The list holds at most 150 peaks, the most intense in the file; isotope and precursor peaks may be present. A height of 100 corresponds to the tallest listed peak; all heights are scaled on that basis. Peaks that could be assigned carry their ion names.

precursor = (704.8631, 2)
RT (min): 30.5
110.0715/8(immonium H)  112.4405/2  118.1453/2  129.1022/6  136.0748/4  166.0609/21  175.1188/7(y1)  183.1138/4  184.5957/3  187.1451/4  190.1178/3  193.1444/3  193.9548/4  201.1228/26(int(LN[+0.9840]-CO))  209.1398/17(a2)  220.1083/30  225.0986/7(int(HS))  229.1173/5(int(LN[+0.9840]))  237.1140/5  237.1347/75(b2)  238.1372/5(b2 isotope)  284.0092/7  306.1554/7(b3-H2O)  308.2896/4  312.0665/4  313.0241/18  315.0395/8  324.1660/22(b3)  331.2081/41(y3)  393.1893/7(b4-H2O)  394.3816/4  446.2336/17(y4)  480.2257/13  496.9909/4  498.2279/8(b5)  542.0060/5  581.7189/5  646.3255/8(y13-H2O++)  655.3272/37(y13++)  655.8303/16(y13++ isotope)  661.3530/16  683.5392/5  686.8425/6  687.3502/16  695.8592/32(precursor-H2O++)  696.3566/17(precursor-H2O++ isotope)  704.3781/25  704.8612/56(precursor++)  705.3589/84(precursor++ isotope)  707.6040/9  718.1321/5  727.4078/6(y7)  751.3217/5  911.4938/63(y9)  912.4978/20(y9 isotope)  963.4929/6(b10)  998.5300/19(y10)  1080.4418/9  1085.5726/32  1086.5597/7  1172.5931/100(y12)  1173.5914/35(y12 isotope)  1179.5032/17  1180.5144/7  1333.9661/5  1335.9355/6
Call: VHSSSPSPALN[+0.9840]GVR [high]
Modifications: deamidation on N11; Elemental formula: C59H97N19O21; Calculated monoisotopic mass: 1407.7106 Da; Error: +0.7 ppm; Share of listed intensity explained: 69%; Source protein: Suppressor of cytokine signaling 6 (SOCS6, O14544); Organism: Homo sapiens; Order not shown by the fragments: P6-S7, P8-L10, G12-V13

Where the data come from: Biological source: Homo sapiens. Peptide fragmentation: HCD.